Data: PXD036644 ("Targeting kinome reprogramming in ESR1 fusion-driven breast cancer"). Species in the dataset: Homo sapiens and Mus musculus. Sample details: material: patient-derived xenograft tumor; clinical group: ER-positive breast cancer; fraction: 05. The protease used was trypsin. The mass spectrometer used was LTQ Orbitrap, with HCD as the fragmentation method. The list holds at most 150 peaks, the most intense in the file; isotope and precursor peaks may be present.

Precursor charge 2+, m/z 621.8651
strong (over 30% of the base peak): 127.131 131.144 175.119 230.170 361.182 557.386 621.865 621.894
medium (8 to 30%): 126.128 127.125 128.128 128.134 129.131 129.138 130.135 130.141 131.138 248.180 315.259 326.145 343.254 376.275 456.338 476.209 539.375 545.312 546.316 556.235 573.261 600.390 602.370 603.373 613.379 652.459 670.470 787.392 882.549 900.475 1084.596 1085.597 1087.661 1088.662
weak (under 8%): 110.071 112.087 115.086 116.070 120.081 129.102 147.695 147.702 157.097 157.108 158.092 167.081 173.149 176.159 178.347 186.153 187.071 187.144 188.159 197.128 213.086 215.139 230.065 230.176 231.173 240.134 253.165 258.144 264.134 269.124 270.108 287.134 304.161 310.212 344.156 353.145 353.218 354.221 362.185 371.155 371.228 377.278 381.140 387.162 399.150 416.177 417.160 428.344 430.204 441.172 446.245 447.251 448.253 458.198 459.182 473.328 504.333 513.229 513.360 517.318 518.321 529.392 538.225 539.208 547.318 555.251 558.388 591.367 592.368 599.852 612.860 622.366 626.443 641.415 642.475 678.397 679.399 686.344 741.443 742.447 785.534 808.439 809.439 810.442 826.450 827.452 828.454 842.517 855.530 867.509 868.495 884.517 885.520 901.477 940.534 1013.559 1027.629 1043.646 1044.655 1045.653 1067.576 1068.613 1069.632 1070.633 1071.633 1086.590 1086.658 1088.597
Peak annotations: 112.087 -> Imm-R-NH3, 126.128 -> tag reporter, 127.125 -> tag reporter, 127.131 -> tag reporter, 128.128 -> tag reporter, 128.134 -> tag reporter, 129.131 -> tag reporter, 129.138 -> tag reporter, 130.135 -> tag reporter, 130.141 -> tag reporter, 131.138 -> tag reporter, 131.144 -> tag reporter, 157.108 -> y1-H2O, 158.092 -> y1-NH3, 175.119 -> y1, 230.170 -> cleaved tag, 231.173 -> cleaved tag iso1, 287.134 -> y2-NH3, 304.161 -> y2, 315.259 -> a1, 343.254 -> b1, 344.156 -> y3-NH3, 361.182 -> y3, 362.185 -> y3 iso1, 428.344 -> a2, 456.338 -> b2, 458.198 -> y4-NH3, 612.860 -> parent-H2O++, 621.865 -> parent++, 622.366 -> parent++ iso1, 787.392 -> y7, 882.549 -> b6, 900.475 -> y8, 901.477 -> y8 iso1, 1068.613 -> b8
Best match: [TMT6plex]-IIALQNGER (50%)
Neutral mass: 1241.716 Da